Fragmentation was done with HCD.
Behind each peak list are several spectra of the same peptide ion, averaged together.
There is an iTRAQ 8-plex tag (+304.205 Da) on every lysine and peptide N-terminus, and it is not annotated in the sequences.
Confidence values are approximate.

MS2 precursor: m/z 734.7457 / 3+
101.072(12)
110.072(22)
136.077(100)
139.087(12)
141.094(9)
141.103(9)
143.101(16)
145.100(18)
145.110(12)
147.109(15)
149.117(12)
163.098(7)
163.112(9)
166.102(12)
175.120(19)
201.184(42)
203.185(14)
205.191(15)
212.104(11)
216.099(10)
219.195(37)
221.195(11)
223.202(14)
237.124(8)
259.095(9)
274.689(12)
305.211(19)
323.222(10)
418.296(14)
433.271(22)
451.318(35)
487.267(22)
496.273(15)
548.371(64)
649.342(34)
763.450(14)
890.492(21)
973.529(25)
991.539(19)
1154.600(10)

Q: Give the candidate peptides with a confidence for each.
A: QTDLQTYLTANTPK
Confidence: 99%

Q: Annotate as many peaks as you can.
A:
immonium Q 101.072
immonium Y 136.077
int(NT) 216.099
y2^2 274.689
intact tag 305.211
b1 433.271
y1 451.318
y2 548.371
b3 649.342
b5 890.492
b6-18 973.529
b6 991.539
b7 1154.600

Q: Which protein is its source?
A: Formate dehydrogenase-O major subunit (fdoG, P32176), residues 475 to 488.

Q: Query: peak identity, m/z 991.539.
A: Assignment for m/z 991.539: b6, i.e. the first 6 residues (QTDLQT), charge 1+.